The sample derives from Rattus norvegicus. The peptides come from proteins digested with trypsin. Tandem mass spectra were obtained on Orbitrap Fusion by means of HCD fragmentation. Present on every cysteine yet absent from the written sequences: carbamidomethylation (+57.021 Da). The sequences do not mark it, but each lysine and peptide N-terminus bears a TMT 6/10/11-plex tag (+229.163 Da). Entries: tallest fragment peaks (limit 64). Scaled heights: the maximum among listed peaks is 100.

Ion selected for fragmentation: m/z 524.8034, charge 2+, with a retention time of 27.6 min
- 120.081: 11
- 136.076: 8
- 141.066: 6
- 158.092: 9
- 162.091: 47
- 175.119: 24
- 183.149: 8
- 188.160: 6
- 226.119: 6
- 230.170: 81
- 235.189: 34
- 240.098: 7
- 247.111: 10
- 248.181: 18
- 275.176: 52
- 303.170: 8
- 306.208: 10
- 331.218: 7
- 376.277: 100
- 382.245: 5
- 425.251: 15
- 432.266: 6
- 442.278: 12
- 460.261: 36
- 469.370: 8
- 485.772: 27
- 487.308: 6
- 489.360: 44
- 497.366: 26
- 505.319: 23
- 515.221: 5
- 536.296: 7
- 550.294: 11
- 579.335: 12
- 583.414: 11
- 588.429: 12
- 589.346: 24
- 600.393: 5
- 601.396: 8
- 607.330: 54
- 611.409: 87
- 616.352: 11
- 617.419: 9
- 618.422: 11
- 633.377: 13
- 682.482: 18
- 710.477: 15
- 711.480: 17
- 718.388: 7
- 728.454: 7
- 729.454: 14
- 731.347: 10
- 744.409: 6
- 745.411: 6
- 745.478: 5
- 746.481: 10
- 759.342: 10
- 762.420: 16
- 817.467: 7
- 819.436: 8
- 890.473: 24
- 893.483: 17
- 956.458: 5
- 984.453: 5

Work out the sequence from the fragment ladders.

The uncharged mass of the precursor at m/z 524.8034 (2+) is 1047.592 Da.

y ladder, read from the C-terminal end, beginning with water plus a proton (19.018):
y1 175.119: +156.101 = R
y? 442.278: +267.159 = residues left unassigned
y? 589.346: +147.068 = F
y? 718.388: +129.042 = E
Step from the last y ion to MH+: 330.21 = T with the terminal +229.16

b-ion ladder, read starting at the N-terminus, from a single proton (1.007):
b1 331.218: +330.211 = T with the terminal +229.16
b2 460.261: +129.043 = E
b3 607.330: +147.069 = F
b5 817.467: +210.137 = a gap that fits L/I + P (order open)
Interval from the last b ion to the full peptide (MH+ less H2O): 213.12 = a gap that fits G + R, or N + V (order open)

From b 817.467, y 175.119 and the neutral mass: 57.02 = G

What the steps support is TEF<gap 210.137>GR; they leave the rest open.

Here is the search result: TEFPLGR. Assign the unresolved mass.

- PL: calculated 210.137, observed 210.137
Calculated mass 1047.592 Da; observed 1047.592 Da.

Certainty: 99%
Ion assignments:
m/z 230.17: cleaved tag
m/z 607.33: b3
m/z 460.26: b2
m/z 589.35: y5
m/z 175.12: y1
m/z 425.25: y4-NH3
m/z 442.28: y4
m/z 579.34: a3
m/z 120.08: imm(F)
m/z 158.09: y1-NH3
m/z 817.47: b5
m/z 718.39: y6
m/z 331.22: b1
m/z 432.27: a2